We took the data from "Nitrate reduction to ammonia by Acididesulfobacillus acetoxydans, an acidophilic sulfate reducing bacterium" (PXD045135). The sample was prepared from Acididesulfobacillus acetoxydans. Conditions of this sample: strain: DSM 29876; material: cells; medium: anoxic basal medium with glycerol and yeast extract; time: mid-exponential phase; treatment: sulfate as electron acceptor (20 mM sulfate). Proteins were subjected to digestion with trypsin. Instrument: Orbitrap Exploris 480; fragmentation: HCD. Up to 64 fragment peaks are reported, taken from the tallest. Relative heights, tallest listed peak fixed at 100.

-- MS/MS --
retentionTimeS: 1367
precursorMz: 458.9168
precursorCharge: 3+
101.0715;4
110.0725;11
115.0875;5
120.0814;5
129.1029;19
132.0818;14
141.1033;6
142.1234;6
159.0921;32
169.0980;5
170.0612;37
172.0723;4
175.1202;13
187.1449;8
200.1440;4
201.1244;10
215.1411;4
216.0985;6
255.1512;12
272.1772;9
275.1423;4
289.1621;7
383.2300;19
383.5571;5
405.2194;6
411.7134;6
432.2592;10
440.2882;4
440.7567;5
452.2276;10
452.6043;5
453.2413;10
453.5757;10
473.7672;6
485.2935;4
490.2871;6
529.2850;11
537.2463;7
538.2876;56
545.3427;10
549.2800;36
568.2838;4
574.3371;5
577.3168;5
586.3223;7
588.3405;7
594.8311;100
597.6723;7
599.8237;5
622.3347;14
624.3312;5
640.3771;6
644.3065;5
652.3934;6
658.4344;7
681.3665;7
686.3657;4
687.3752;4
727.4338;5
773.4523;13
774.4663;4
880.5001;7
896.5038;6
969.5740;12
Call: WLERLQPYGGR (99%)
Modified residues: none | Formula: C63H95N19O16 | Calculated mass: 1373.7204 Da | Intensity explained: 46% | Protein: GIY-YIG nuclease superfamily (DEACI_1956, A0A8S0WGY0) | Taxon: Acididesulfobacillus acetoxydans | Residues whose order the peaks leave open: R4-Q6
Assignments: {"y1": 175.1202, "y3": 289.1621, "y4": 452.2276, "y5": 549.2800, "y5^2": 275.1423, "y8^2": 473.7672, "y9^2": 538.2876, "y10^2": 594.8311, "y9-18^2": 529.2850, "y10-17^2": 586.3223, "b6-17^2": 405.2194, "a2": 272.1772, "p-17^3": 453.2413, "imm. Q": 101.0715, "imm. W": 159.0921, "p-17^3 13C": 453.5757}